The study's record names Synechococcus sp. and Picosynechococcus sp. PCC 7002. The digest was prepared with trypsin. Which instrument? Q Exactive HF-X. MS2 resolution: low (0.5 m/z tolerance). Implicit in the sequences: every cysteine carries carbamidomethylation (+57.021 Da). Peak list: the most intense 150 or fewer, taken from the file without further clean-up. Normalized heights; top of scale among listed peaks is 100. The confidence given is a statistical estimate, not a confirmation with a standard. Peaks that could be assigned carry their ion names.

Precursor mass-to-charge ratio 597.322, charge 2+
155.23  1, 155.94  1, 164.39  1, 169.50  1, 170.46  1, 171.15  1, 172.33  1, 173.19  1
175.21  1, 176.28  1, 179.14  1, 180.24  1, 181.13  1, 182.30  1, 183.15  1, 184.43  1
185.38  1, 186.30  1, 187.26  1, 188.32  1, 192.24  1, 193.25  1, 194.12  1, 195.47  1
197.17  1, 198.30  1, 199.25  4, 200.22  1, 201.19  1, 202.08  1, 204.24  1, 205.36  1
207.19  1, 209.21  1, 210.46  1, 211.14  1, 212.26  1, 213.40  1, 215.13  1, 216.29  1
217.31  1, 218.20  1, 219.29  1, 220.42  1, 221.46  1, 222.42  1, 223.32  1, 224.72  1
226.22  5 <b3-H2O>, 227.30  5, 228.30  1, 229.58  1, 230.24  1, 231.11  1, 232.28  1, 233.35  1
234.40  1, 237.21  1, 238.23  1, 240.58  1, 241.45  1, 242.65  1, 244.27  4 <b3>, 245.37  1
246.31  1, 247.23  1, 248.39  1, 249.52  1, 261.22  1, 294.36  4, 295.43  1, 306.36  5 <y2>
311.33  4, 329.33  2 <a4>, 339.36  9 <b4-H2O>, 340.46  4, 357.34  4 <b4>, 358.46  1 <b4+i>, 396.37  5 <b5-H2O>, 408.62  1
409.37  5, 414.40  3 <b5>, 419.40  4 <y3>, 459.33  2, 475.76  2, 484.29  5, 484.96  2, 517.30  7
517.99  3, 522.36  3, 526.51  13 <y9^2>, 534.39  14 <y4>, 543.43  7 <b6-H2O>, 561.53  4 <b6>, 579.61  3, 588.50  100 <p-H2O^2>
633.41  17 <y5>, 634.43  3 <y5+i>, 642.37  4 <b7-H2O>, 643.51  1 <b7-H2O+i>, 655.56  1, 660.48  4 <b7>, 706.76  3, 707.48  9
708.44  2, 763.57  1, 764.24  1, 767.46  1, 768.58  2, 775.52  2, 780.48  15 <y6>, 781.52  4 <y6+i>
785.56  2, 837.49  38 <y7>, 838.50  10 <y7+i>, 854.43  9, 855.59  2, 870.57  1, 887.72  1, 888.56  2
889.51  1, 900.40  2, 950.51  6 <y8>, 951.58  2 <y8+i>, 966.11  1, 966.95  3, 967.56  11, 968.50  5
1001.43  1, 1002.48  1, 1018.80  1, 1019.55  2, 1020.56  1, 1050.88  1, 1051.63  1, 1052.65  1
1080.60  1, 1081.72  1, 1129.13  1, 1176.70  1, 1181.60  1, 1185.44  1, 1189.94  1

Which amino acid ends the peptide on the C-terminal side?
Arginine, i.e. R.

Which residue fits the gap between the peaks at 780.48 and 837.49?
Gap of 57.01 observed, consistent with residue mass 57.02 for glycine (G).

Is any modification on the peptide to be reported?
The answer is no.

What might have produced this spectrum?
  AATLGFVDLMR (99%)

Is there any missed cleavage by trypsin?
No, none.